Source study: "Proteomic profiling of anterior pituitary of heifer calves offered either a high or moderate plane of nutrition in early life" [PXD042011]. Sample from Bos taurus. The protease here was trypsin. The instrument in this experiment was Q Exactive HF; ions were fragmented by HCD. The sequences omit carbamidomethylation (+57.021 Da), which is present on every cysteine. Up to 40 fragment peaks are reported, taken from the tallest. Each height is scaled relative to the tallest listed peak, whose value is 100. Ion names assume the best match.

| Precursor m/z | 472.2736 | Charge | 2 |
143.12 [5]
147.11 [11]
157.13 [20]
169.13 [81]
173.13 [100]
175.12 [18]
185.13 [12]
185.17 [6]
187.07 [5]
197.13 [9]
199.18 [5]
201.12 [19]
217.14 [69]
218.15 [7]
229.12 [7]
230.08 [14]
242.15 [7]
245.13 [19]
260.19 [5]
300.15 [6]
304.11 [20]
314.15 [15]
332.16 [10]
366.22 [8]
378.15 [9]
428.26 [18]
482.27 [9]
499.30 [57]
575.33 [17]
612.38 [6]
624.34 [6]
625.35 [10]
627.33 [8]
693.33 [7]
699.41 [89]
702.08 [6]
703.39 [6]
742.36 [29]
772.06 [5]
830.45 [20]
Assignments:
y1 175.12
y4 499.30
y5 612.38
y6 699.41
y7 830.45
b2 245.13
b3 332.16
y4-NH3 482.27
b3-H2O 314.15
a2 217.14
int SI-CO 173.13
int SI 201.12
Assignment: IMSIPNLR - very high
Modified residues: none
Mass error: +0.6 ppm
Source protein: Dynactin subunit 4 (DCTN4, E1BBI8)
Position in protein: 318-325
Species: Bos taurus
Observed mass: 942.533 Da